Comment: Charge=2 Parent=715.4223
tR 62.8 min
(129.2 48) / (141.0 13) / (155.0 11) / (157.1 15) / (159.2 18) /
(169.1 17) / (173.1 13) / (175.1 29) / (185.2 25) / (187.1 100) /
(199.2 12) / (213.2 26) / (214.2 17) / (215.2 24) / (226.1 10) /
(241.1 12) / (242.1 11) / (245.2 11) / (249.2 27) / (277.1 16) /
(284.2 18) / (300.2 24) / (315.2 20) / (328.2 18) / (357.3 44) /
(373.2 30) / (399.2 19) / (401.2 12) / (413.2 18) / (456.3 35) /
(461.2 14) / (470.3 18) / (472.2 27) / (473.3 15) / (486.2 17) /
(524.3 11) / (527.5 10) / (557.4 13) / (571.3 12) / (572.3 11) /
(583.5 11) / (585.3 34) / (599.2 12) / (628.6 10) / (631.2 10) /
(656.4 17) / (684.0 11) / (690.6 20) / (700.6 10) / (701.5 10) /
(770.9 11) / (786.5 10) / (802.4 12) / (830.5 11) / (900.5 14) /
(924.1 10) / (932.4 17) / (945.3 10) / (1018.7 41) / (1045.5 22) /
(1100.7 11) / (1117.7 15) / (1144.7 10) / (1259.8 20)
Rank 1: ALGAVSTTTAGVILR (fairly confident, 90%)
Error: +0.0 ppm | Matched intensity: 17% | Neutral mass: 1428.830 Da
Peak labels:
157.1	a2 or y1-H2O
175.1	y1
185.2	b2
401.2	y3
557.4	y5
628.6	y6
701.5	b8
802.4	b9
830.5	y8
1018.7	y10
1100.7	y11-NH3
1117.7	y11

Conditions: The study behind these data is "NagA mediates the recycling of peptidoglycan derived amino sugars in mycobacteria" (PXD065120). Organism of origin: Mycolicibacterium smegmatis. Cleavage enzyme: trypsin. The mass spectrometer used for acquisition was Orbitrap Fusion. The fragment scans are low resolution (about ±0.5 m/z).